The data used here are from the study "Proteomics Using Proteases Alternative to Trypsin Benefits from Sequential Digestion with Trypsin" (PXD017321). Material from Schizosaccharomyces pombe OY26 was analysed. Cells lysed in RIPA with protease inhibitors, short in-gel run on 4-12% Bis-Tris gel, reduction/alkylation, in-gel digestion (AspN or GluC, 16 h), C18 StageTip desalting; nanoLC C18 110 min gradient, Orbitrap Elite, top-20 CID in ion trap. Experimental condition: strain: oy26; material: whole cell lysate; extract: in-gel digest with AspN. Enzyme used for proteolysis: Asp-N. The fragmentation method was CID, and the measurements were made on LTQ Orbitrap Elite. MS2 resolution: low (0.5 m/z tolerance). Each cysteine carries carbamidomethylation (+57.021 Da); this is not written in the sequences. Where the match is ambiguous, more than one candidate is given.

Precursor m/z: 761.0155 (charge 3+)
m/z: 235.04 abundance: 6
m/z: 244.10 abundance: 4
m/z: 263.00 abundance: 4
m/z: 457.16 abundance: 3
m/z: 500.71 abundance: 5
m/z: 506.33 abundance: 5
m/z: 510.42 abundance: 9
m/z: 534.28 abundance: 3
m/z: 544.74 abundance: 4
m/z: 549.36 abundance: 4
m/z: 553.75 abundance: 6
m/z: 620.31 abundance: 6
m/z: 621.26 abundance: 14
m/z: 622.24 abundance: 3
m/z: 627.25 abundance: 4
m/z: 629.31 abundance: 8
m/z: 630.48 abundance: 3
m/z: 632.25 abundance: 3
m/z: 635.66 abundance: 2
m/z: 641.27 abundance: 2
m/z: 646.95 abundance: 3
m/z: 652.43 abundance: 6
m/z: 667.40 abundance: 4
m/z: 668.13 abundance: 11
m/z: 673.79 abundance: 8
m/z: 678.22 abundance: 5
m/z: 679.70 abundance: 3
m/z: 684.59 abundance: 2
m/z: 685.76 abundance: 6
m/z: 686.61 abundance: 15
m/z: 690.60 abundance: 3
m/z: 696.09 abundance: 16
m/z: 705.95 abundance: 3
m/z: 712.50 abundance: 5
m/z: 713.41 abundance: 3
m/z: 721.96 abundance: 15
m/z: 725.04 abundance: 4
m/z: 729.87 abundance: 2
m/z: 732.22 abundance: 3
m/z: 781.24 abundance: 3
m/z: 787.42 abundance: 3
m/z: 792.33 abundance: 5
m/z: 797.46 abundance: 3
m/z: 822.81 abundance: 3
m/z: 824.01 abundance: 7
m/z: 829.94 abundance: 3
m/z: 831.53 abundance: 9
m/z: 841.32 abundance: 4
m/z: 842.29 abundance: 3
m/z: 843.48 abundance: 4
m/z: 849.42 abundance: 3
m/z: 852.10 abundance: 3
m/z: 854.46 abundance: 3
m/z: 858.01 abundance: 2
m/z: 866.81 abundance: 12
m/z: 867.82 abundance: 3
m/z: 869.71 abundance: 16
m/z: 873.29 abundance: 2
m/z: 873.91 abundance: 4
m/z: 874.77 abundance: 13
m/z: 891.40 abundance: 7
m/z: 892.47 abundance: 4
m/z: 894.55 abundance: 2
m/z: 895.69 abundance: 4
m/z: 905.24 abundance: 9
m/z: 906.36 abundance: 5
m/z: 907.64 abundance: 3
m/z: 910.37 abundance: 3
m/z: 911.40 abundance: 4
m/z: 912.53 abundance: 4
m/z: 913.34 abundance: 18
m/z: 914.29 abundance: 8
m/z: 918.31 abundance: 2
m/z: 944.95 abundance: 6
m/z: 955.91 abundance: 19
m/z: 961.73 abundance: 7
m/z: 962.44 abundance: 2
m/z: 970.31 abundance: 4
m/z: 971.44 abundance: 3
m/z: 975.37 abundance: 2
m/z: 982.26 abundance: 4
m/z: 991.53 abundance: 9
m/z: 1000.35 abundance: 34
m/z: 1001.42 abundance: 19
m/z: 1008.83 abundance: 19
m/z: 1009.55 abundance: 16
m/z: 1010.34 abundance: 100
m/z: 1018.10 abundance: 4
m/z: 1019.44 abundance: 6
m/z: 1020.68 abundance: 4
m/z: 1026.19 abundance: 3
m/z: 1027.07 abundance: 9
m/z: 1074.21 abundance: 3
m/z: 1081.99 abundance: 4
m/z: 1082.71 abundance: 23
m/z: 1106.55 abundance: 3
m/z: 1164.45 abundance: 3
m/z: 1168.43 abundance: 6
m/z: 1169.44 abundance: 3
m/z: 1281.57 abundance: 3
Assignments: y2 at 244.10, y4 at 506.33, y5 at 621.26, y7 at 913.34, y8 at 1000.35, y11^2 at 696.09, y14^2 at 831.53, y15^2 at 905.24, b2 at 263.00, b5 at 620.31, b7 at 792.33, b8 at 891.40, b10 at 1168.43, b11 at 1281.57, a2 at 235.04, y17^2 or b17-H2O^2 at 1010.34, y5 isotope at 622.24, b8 isotope at 892.47, y7 isotope at 914.29, y8 isotope at 1001.42, b10 isotope at 1169.44
Call: DFPLFTAVYNISYEDM[Oxidation]DPK
P(correct): 0.99
Modified residues: oxidation on M16
Mass error: -2.2 ppm
Matched intensity: 39%
Cleavages seen: 11 of 18
Protein match: Glycerol-3-phosphate dehydrogenase [NAD(+)] 1 (gpd1, P21696)
Residues: 345-363
Species: Schizosaccharomyces pombe
Measured neutral mass: 2280.025 Da